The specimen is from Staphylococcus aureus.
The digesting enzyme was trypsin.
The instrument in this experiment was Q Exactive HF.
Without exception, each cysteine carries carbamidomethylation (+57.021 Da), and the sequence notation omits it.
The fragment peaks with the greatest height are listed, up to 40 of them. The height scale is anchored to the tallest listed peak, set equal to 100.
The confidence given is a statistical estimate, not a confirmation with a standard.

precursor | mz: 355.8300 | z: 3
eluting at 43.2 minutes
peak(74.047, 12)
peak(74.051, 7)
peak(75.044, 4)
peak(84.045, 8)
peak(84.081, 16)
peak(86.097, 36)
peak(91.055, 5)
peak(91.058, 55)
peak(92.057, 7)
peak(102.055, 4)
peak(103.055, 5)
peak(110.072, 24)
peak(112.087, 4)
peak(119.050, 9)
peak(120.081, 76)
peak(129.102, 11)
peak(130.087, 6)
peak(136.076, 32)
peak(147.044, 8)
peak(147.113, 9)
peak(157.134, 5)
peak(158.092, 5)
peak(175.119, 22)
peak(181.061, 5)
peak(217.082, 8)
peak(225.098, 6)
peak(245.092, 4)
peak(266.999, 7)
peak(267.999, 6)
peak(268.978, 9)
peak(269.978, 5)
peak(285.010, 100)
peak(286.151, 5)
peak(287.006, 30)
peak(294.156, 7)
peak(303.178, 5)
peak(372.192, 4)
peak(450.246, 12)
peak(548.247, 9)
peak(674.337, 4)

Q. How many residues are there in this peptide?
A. Residues: 8.

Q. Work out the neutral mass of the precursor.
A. 1064.468 Da, i.e. (m/z − 1.00728) × 3.

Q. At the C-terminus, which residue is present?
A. Arginine, R.

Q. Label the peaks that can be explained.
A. 175.119 (y1 +R); 303.178 (y2 +Q); 450.246 (y3 +F); 294.156 (y4^2 +H); 674.337 (y5 +S); 158.092 (y1-17); 286.151 (y2-17); 245.092 (b2-18); 84.045 (imm E-18); 102.055 (imm E); 110.072 (imm H); 112.087 (imm R-17); 120.081 (imm F)

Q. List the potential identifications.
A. FDESHFQR
Confidence: 99%

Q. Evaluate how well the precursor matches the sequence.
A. The expected m/z is 355.8298, making the error +0.6 ppm.

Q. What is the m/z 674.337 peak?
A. mz=674.337; ion=y5; description=the last 5 residues (SHFQR), charge 1+

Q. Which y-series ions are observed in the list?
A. y1, y2, y3, y4 and y5.

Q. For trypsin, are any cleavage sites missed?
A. Zero missed sites.